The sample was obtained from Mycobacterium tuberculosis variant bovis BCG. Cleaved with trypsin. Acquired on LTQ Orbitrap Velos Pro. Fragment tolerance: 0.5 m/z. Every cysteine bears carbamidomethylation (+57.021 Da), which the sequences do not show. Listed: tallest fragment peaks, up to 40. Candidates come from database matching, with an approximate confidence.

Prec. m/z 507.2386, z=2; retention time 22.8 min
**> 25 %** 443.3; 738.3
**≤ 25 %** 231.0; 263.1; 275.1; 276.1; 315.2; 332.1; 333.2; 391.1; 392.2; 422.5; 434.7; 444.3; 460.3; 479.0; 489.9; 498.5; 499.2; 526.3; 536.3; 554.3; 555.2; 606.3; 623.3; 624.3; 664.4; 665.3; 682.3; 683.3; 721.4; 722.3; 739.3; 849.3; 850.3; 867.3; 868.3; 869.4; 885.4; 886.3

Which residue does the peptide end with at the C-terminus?
That is lysine (K).

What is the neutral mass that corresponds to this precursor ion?
In daltons, 1012.463, from (m/z − 1.00728) × 2.

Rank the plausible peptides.
GAFDYQGQK, probability 99%

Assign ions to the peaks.
443.3 = y7²⁺, 738.3 = y6, 498.5 = precursor-H2O²⁺, 623.3 = y5, 885.4 = y7, 332.1 = y3, 682.3 = b6, 391.1 = b4, 739.3 = b7, 867.3 = b8, 460.3 = y4, 554.3 = b5, 276.1 = b3, 886.3 = y7 13C, 624.3 = y5 13C, 683.3 = b6 13C, 665.3 = b6-NH3, 850.3 = b8-NH3, 555.2 = b5 13C, 392.2 = b4 13C